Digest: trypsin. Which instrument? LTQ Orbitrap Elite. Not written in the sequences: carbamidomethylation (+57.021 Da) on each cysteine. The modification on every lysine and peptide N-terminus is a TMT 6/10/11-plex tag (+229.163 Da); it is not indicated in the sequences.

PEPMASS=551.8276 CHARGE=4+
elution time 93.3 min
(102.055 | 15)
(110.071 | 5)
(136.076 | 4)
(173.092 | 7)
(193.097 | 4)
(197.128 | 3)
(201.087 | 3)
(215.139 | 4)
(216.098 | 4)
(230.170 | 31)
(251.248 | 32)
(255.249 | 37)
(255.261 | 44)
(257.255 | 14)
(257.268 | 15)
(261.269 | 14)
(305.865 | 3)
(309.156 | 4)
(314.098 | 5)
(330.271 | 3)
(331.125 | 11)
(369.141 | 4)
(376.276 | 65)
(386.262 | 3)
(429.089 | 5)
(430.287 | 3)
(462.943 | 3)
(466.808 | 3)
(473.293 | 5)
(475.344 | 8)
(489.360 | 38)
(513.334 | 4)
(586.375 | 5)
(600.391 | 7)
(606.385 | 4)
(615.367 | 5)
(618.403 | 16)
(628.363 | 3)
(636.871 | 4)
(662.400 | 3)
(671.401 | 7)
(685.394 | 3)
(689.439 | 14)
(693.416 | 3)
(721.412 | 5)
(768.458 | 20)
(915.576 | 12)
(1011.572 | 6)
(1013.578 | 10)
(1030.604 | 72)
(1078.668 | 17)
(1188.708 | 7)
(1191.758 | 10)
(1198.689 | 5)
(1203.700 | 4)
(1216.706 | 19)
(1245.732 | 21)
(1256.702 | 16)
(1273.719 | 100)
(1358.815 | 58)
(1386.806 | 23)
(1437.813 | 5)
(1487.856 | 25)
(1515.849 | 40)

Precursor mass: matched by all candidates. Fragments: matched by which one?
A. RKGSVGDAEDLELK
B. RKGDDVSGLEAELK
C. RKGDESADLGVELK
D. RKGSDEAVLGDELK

B fits best.

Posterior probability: 99%
Explained peaks: 1273.72 -> b8 | 1030.60 -> b5 | 376.28 -> y1 | 1358.82 -> a9 | 1515.85 -> b10 | 489.36 -> y2 | 230.17 -> intact tag | 1487.86 -> a10 | 1386.81 -> b9 | 1245.73 -> a8 | 1216.71 -> b7 | 618.40 -> y3 | 1256.70 -> b8-NH3 | 102.06 -> imm. E | 689.44 -> y4 | 915.58 -> b4 | 1013.58 -> b5-NH3 | 600.39 -> y3-H2O | 1188.71 -> a7 | 173.09 -> EA-CO internal | 1198.69 -> b7-H2O | 628.36 -> b8-H2O++ | 685.39 -> b9-NH3++ | 305.87 -> b4+++ | 462.94 -> b9+++ | 201.09 -> EA internal